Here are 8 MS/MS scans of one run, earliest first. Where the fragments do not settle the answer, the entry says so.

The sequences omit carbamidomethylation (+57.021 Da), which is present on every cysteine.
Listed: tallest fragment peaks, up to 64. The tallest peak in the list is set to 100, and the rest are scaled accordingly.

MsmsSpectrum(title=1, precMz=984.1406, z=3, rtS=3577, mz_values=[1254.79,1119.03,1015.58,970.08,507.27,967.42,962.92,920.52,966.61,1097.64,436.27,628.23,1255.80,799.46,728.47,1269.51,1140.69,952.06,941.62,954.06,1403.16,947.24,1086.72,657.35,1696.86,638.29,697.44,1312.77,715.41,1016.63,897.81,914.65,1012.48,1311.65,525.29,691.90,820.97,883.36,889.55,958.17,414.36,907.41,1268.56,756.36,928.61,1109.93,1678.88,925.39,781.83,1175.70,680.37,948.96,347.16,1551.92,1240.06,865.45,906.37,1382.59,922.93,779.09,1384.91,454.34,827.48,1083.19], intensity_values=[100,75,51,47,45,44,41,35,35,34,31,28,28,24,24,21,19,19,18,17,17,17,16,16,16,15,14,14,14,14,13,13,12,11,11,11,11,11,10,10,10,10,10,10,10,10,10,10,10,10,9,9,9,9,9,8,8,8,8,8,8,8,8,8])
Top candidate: IETEGANPAEQK(carb)QEQPAASEAAENPVAK (confidence 90%)
Chemical formula: C122H196N36O49; Bonds covered: 17 of 27; Measured neutral mass: 2949.400 Da
Fragment assignments:
  1254.79 y13+
  1119.03 y21++
  1015.58 y10+
  970.08 y18++
  1255.80 y13+ isotope
  799.46 y8+
  728.47 y7+
  1269.51 b24++
  1140.69 b11+ or y12-NH3+
  1086.72 y11+
  657.35 y6+
  1696.86 b15+
  697.44 b7-H2O+
  715.41 b7+
  1016.63 y10+ isotope
  1012.48 b10+
  1311.65 b12+
  691.90 y14++
  883.36 b9+
  414.36 y4+
  756.36 y15++
  928.61 y9+
  1678.88 b15-H2O+
  1175.70 y22++
  1240.06 y24++
  865.45 b9-H2O+
  906.37 y17++
  1382.59 y14+

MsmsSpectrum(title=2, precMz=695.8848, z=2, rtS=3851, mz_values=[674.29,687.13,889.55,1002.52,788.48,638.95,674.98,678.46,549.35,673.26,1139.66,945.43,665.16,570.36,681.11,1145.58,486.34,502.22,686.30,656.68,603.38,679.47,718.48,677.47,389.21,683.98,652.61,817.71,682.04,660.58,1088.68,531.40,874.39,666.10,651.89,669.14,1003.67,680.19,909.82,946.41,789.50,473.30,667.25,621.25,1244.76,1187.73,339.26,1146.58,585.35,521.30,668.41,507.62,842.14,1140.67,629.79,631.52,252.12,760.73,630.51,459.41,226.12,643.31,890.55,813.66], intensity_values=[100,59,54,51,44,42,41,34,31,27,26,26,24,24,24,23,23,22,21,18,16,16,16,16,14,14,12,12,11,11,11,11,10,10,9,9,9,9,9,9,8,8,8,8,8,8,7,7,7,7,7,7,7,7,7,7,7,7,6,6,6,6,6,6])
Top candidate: (carb)-AHHLTPIFQVGK (confidence 75%)
Measured neutral mass: 1389.755 Da
Fragment assignments:
  687.13 precursor-H2O++
  889.55 y8+
  1002.52 y9+
  788.48 y7+
  638.95 y11++
  1139.66 y10+
  570.36 y10++
  502.22 b4+
  603.38 b5+
  389.21 b3+
  1088.68 b9+
  1003.67 y9+ isotope
  789.50 y7+ isotope
  1244.76 b11+
  1187.73 b10+
  585.35 b5-H2O+
  1140.67 y10+ isotope
  252.12 b2+
  890.55 y8+ isotope

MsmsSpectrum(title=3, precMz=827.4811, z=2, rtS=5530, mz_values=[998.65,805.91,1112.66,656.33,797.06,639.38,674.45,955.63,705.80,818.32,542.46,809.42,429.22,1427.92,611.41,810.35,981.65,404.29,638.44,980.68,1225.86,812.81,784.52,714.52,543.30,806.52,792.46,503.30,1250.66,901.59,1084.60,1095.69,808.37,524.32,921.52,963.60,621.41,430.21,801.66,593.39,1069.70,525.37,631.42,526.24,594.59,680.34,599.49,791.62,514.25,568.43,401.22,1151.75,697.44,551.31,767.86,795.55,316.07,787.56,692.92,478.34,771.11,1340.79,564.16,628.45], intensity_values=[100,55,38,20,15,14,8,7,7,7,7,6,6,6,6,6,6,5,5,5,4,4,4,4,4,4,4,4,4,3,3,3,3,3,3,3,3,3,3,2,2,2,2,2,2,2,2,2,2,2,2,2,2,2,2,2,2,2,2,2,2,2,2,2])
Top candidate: ILSDLNPNIK(carb)VTGVK (confidence 90%)
Chemical formula: C73H128N20O23; Bonds covered: 8 of 14; Measured neutral mass: 1652.948 Da
Fragment assignments:
  998.65 y9+
  1112.66 y10+
  656.33 b6+
  639.38 b6-NH3+
  674.45 y6+
  542.46 b5+
  429.22 b4+
  1427.92 y13+
  981.65 y9-NH3+
  404.29 y4+
  638.44 b6-H2O+
  1225.86 y11+
  714.52 y13++
  503.30 y5+
  1250.66 b11+
  901.59 y8+
  1095.69 y10-NH3+
  524.32 b5-H2O+
  963.60 b9-NH3+
  430.21 b4+ isotope
  514.25 a5+
  401.22 a4+
  1151.75 b10+

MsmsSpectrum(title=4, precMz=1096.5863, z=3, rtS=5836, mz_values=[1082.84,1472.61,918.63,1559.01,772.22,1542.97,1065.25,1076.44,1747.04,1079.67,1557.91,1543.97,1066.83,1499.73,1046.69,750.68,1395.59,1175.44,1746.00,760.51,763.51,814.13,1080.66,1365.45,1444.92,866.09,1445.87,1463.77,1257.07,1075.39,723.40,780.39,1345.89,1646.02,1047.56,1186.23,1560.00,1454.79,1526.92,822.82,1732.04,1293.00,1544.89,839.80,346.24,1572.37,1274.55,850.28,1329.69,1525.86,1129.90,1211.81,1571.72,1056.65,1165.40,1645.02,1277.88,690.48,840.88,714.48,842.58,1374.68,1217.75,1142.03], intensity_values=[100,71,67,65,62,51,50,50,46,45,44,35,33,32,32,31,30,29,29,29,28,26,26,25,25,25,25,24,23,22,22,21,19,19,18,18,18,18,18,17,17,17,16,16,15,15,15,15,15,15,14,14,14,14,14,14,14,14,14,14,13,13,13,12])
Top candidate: APAIFVVQNNRYAISTPVEK(carb)QSAAETIAQK (confidence 40%)
Measured neutral mass: 3286.737 Da
Fragment assignments:
  918.63 y9+
  772.22 y14++
  1542.97 y14+
  1557.91 b14+
  1543.97 y14+ isotope
  1046.69 y10+
  1746.00 b16+
  760.51 y7+
  1444.92 b13+
  866.09 y16++
  1445.87 y13+
  1047.56 y10+ isotope
  822.82 y15++ or b15++
  346.24 y3+
  1329.69 y12-NH3+
  1525.86 y14-NH3+
  1571.72 b29++
  1645.02 b15+
  1217.75 y11+

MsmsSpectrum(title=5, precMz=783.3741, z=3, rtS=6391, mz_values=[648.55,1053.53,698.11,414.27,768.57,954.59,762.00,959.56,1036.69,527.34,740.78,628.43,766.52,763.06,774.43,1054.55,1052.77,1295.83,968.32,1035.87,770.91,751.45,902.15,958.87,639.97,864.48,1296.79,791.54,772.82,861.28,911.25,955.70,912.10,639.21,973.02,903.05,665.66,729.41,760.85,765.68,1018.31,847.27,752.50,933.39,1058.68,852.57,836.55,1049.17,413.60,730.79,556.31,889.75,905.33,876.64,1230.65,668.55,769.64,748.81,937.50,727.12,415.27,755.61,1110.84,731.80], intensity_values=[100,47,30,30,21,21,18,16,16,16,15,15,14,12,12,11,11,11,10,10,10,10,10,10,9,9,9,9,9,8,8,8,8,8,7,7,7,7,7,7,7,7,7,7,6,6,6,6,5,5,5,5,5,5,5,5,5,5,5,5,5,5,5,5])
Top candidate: TSYNMK(carb)GEVPEDYYTIPLGK (confidence 45%) or (carb)-TSYNMKGEVPEDYYTIPLGK (confidence 45%)
The doubt is over which residue is modified.
Measured neutral mass: 2347.100 Da
Fragment assignments, taking the likeliest candidate:
  648.55 y11++
  1053.53 b9+
  698.11 y12++ or b12++
  414.27 y4+
  768.57 b6+
  954.59 y8+
  527.34 y5+
  628.43 y6+
  774.43 y7-NH3+
  1054.55 b9+ isotope
  1295.83 y11+
  968.32 b16++
  751.45 b6-NH3+
  1296.79 y11+ isotope
  791.54 y7+
  861.28 b14++
  911.25 b15++
  955.70 y8+ isotope
  876.64 y15++
  769.64 b6+ isotope
  415.27 y4+ isotope

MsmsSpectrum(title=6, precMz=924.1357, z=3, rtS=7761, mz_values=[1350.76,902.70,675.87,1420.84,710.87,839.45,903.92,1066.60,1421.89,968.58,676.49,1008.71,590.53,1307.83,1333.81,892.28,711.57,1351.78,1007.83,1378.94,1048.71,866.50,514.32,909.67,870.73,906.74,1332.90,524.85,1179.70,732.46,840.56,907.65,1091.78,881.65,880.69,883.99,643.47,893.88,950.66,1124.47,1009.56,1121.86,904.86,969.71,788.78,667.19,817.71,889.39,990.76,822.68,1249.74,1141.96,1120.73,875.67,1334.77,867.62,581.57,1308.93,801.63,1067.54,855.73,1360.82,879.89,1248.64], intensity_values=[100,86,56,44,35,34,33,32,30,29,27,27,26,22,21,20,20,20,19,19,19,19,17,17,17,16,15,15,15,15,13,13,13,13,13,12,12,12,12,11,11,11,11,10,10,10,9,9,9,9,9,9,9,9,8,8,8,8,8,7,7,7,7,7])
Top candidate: (carb)-SEVLHSGISIIQIPEGVEYGEGNTAK (confidence 25%)
Measured neutral mass: 2769.385 Da
Fragment assignments:
  1350.76 y13+
  675.87 y13++
  1420.84 b13+
  710.87 b13++
  839.45 y8+
  1066.60 b10+
  1421.89 b13+ isotope
  968.58 y9+
  676.49 y7+
  590.53 b11++
  1307.83 b12+
  1351.78 y13+ isotope
  866.50 b8+
  909.67 y17++
  1179.70 b11+
  732.46 y14++
  840.56 y8+ isotope
  1124.47 y11+
  969.71 y9+ isotope
  867.62 b8+ isotope
  1308.93 b12+ isotope

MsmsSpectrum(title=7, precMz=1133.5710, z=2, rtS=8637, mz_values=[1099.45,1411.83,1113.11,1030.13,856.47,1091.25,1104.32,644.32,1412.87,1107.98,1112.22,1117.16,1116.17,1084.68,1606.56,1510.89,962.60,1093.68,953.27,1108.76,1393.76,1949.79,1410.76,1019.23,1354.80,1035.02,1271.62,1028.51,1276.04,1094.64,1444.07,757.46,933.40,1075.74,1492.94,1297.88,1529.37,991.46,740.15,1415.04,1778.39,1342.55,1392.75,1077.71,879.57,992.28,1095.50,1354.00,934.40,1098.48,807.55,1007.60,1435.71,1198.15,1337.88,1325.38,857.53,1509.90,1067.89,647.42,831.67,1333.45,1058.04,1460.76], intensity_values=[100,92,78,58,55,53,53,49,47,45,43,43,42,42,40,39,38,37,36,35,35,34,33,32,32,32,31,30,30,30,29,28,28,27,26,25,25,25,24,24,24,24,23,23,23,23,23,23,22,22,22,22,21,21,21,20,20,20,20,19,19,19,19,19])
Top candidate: (carb)-GMLGANGIVGGGFTLACGSALTAK (confidence 40%)
Measured neutral mass: 2265.127 Da
Fragment assignments:
  856.47 b9+
  644.32 b7+
  1410.76 y15+
  757.46 b8+
  933.40 y20++
  991.46 y10+
  1392.75 y15-H2O+
  807.55 y8+
  857.53 b9+ isotope
  1509.90 y16+
  647.42 y7+
  831.67 y18-H2O++

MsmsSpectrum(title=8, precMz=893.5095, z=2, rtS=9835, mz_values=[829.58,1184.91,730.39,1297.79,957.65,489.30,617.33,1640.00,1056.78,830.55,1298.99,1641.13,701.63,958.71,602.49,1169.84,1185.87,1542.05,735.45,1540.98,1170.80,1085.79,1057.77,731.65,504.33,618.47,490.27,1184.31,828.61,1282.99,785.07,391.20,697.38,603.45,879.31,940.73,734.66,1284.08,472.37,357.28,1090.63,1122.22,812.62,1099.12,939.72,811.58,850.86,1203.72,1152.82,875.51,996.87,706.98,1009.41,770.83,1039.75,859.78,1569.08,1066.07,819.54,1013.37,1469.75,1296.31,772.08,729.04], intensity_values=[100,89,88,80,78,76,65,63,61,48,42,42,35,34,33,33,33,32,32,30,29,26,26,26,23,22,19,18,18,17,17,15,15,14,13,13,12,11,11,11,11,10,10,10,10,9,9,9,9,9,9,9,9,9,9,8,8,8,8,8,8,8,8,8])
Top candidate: (carb)-EAFLLLVQQVINEVK (confidence 90%)
Chemical formula: C82H136N20O24; Bonds covered: 11 of 14; Measured neutral mass: 1785.004 Da
Fragment assignments:
  829.58 y7+
  1184.91 b10+
  730.39 b6+
  1297.79 b11+
  957.65 y8+
  489.30 y4+
  617.33 b5+
  1640.00 b14+
  1056.78 y9+
  830.55 y7+ isotope
  1298.99 b11+ isotope
  1641.13 b14+ isotope
  701.63 y6+
  958.71 y8+ isotope
  602.49 y5+
  1169.84 y10+
  1185.87 b10+ isotope
  1542.05 b13+ isotope
  1540.98 b13+
  1170.80 y10+ isotope
  1085.79 b9+
  1057.77 y9+ isotope
  504.33 b4+
  618.47 b5+ isotope
  490.27 y4+ isotope
  1282.99 y11+
  391.20 b3+
  603.45 y5+ isotope
  1284.08 y11+ isotope
  472.37 y4-NH3+
  357.28 y3-H2O+
  939.72 b8-H2O+ or y8-H2O+
  811.58 b7-H2O+ or y7-H2O+
  1152.82 y10-NH3+
  1039.75 y9-NH3+

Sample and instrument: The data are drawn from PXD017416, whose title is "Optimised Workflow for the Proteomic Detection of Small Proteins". The sample was obtained from Bacillus subtilis subsp. subtilis str. 168. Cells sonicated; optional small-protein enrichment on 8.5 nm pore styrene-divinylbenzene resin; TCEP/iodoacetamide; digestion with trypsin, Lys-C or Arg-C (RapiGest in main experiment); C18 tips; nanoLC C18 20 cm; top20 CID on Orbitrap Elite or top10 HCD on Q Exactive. Conditions of this sample: strain: 168 trp+; material: cells; extract: Lys-C digest; method: LTQ Orbitrap Elite, CID. Protease used: trypsin. The data were collected using CID fragmentation. Expect fragment mass errors of up to 0.5 m/z.